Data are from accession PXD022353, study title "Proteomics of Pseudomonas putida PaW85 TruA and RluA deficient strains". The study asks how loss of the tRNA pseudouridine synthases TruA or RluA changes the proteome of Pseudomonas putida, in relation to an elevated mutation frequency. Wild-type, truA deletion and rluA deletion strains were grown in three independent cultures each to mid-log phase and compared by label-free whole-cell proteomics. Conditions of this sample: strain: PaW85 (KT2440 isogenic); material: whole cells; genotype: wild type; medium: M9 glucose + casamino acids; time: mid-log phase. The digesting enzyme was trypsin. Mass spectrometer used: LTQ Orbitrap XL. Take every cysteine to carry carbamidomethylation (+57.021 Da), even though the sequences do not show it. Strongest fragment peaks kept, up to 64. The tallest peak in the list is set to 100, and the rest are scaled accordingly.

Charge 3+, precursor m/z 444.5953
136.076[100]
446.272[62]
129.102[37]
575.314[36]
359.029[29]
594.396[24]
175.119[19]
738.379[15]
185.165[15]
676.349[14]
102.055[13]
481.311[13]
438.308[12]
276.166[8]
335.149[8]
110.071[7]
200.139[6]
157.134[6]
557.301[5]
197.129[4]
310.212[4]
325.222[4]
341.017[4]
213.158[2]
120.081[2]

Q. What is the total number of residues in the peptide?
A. Residue count: 12.

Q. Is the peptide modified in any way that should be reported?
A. No, nothing to report.

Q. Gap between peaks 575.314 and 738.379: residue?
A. It works out to 163.065, which fits tyrosine (Y) (residue mass 163.063).

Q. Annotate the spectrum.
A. 102.055 immonium E, 129.102 a2, 136.076 immonium Y, 175.119 y1, 185.165 int(VL-CO), 197.129 int(PV), 213.158 int(VL), 276.166 y2, 310.212 int(PVL), 325.222 int(VKP), 438.308 int(KPVL), 446.272 y4, 481.311 b5, 557.301 y5-H2O, 575.314 y5, 594.396 b6, 738.379 y6

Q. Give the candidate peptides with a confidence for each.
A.
  GVKPVLYEGLTR | very high